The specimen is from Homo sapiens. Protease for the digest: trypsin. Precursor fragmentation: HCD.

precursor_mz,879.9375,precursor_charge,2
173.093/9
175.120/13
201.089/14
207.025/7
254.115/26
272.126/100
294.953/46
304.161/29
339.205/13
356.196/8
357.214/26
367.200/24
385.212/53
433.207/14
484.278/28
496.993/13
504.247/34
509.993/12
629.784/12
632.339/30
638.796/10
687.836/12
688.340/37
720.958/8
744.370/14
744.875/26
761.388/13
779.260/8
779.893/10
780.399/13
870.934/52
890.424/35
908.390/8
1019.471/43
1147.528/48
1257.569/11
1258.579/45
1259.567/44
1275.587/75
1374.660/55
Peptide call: EAALVQQEEEKAEQ[Deamidated]R
Confidence: firm
Modified residues: deamidation on Q14 | Calculated monoisotopic mass: 1757.8432 Da | Precursor error: +9.8 ppm | Organism: Homo sapiens | Observed mass: 1757.860 Da | Stretches of unproven order: E1-A2
Matched peaks: y1 at 175.120, y2 at 304.161, y3 at 433.207, y4 at 504.247, y5 at 632.339, y6 at 761.388, y7 at 890.424, y8 at 1019.471, y9 at 1147.528, y10 at 1275.587, y11 at 1374.660, y11++ at 687.836, y12++ at 744.370, y13++ at 779.893, b2 at 201.089, b3 at 272.126, b4 at 385.212, b5 at 484.278, y10-H2O at 1257.569, y10-NH3 at 1258.579, y10-NH3++ at 629.784, b3-H2O at 254.115, b4-H2O at 367.200, a2 at 173.093, a4 at 357.214, precursor-H2O++ at 870.934, int VQQ at 356.196, y13++ 13C at 780.399